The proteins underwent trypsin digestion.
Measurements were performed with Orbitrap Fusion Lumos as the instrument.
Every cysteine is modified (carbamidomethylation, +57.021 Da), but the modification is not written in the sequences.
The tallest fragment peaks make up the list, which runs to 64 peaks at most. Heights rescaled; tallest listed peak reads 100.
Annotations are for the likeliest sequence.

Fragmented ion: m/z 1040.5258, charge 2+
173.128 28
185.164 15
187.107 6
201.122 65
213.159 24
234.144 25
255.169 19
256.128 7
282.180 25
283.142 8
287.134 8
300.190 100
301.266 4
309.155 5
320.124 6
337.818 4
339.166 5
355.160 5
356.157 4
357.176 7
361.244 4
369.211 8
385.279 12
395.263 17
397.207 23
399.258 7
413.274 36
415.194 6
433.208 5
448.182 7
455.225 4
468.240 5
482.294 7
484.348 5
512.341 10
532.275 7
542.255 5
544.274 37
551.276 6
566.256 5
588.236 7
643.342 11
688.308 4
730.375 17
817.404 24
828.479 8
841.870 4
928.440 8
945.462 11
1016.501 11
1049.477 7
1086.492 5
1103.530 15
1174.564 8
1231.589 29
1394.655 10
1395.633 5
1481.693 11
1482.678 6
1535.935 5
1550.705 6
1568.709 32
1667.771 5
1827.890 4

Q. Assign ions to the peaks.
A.
- a2, 173.13
- int LV-CO, 185.16
- int VS, 187.11
- b2, 201.12
- int LV, 213.16
- y2, 234.14
- b3-H2O, 282.18
- int SAQ, 287.13
- b3, 300.19
- a4, 385.28
- b4-H2O, 395.26
- y3, 397.21
- int VLVS, 399.26
- b4, 413.27
- a5, 484.35
- b5, 512.34
- y4, 544.27
- y5, 643.34
- y6, 730.38
- y7, 817.40
- y8-NH3, 928.44
- y8, 945.46
- y9, 1016.50
- y10, 1103.53
- y11, 1174.56
- y12, 1231.59
- y13, 1394.66
- y14, 1481.69
- y15-H2O, 1550.71
- y15, 1568.71
- y16, 1667.77

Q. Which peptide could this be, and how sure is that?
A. SLVLVSSYGASAQSSVFYSK
Confidence: firm, 99%

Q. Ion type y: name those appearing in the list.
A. y2, y3, y4, y5, y6, y7, y8, y9, y10, y11, y12, y13, y14, y15 and y16.

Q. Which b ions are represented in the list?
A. b2, b3, b4 and b5.

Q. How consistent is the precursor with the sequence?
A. With a calculated m/z of 1040.5335, the error comes to -7.4 ppm.